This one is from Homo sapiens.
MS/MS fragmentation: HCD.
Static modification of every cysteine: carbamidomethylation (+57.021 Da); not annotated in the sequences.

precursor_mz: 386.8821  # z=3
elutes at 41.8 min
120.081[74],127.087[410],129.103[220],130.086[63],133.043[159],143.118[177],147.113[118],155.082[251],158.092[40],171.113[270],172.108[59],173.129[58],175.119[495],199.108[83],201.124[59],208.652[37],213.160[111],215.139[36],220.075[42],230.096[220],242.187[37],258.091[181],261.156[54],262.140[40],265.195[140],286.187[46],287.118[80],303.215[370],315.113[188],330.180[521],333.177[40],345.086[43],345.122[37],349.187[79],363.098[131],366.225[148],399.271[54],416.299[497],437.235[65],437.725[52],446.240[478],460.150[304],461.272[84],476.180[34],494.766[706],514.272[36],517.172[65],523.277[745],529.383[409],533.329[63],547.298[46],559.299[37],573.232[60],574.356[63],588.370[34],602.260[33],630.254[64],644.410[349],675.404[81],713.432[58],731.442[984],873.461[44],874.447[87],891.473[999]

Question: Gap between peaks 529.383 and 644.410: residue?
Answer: Taking the difference yields 115.027, in agreement with aspartate (D), residue mass 115.027.

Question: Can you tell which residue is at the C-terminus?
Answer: The residue is arginine (R).

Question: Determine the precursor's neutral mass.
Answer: First m/z − 1.00728, then × 3: 1157.624 Da.

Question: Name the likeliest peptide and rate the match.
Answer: {"LGPCSDILKR": "99%"}

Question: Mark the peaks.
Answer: internal GP-CO at 127.087; imm. C(cam) at 133.043; a2 at 143.118; internal GP at 155.082; y1-NH3 at 158.092; b2 at 171.113; y1 at 175.119; y3²⁺ at 208.652; internal PC-CO at 230.096; internal LK at 242.187; internal PC at 258.091; y4²⁺ at 265.195; y2-NH3 at 286.187; y2 at 303.215; internal GPC at 315.113; y8³⁺ at 330.180; internal CSD-H2O at 345.086; internal PCS at 345.122; y9³⁺ at 349.187; internal CSD at 363.098; y6²⁺ at 366.225; y3-NH3 at 399.271; y3 at 416.299; y7-H2O²⁺ at 437.235; y7-NH3²⁺ at 437.725; y7²⁺ at 446.240; internal PCSD at 460.150; internal CSDI at 476.180; y8²⁺ at 494.766; y9-H2O²⁺ at 514.272; y9²⁺ at 523.277; y4 at 529.383; internal PCSDI at 573.232; a6 at 602.260; b6 at 630.254; y5 at 644.410; y6-H2O at 713.432; y6 at 731.442; y7-H2O at 873.461; y7-NH3 at 874.447; y7 at 891.473